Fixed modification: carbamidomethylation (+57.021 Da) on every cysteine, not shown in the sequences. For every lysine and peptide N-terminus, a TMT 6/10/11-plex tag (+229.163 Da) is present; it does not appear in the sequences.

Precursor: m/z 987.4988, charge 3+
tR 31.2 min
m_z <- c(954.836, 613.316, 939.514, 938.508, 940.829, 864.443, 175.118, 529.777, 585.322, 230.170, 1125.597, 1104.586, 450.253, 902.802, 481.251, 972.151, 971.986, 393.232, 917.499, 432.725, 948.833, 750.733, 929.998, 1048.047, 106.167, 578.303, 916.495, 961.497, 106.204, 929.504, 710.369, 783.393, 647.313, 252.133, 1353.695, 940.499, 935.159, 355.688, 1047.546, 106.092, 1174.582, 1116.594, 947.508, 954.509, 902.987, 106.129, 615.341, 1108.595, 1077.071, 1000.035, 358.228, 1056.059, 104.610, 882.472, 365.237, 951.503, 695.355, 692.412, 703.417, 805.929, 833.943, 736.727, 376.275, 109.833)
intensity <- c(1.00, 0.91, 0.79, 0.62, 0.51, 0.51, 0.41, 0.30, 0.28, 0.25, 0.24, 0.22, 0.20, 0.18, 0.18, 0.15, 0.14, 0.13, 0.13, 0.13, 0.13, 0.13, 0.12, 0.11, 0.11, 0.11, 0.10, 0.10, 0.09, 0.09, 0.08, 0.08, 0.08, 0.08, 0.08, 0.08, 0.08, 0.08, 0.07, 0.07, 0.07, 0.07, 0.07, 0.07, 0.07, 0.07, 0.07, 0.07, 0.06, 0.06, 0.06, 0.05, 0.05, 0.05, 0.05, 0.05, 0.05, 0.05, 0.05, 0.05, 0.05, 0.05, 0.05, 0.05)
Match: YGYPPGPPPPPPPPPPRRS[+79.9663]PYPDR - 90%
PTMs: phosphorylation on S19
Explained intensity: 46%
Cleavages seen: 8 of 23
Source protein: RNA-binding motif protein 4.3 (rbm4.3, Q6NXC1)
Protein positions: 183-206
Measured neutral mass: 2959.475 Da
Residues the ladder does not order: P5-G6, P8-S19, P20-D23
What each peak is: y1 (175.118); tag ion (230.170); internal-PPG (252.133); a1 (365.237); b1 (393.232); b2 (450.253); a3 (585.322); b3 (613.316); y5 (647.313); b4 (710.369); y21+++ (783.393); y14-H3PO4++ (805.929); b6 (864.443); y16-H3PO4++ (902.987); y17-H3PO4++ (951.503); precursor-H3PO4+++ (954.836); b7 (961.497); y18-H3PO4++ (1000.035); y20-H3PO4++ (1077.071); b19-H3PO4++ (1108.595); y9-H3PO4 (1125.597); y21++ (1174.582)

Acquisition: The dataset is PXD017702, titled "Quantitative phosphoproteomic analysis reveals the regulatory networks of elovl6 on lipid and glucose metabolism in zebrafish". The analysed material came from Danio rerio. The protease used was trypsin. How were the spectra acquired? On Q Exactive Plus, using HCD.